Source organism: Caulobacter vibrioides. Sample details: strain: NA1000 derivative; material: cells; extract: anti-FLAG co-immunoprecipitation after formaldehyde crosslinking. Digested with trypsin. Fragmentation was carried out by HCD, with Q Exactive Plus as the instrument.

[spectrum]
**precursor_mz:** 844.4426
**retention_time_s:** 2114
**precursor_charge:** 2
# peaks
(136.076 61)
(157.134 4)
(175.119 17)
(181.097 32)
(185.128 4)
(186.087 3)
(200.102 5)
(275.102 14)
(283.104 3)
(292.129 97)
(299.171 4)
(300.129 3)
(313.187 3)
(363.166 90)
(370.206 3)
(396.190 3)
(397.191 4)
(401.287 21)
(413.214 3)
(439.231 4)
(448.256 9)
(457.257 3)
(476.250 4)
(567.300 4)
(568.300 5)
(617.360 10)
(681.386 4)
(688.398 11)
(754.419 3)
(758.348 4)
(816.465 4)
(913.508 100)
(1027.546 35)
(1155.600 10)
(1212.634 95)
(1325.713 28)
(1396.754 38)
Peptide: YQAIGQNPQATDLIR
Probability correct: 0.99
Calculated mass: 1686.8689 Da
Error: +1.0 ppm
Matched intensity: 92%
Bonds covered: 11 of 14
Organism: Caulobacter vibrioides
Termini: one end was not made by the enzyme
Order taken from the database: Y1-Q2, T11-D12
Fragment ions:
136.076 → immonium Y
157.134 → internal-AI-CO
175.119 → y1
185.128 → internal-AI
186.087 → internal-GQ
200.102 → internal-QA
275.102 → b2-NH3
292.129 → b2
299.171 → internal-IGQ
300.129 → internal-GQN
313.187 → internal-QAI
363.166 → b3
370.206 → internal-QAIG
401.287 → y3
413.214 → internal-IGQN
448.256 → y8-H2O²⁺
457.257 → y8²⁺
476.250 → b4
617.360 → y5
688.398 → y6
758.348 → b7-NH3
816.465 → y7
913.508 → y8
1027.546 → y9
1155.600 → y10
1212.634 → y11
1325.713 → y12
1396.754 → y13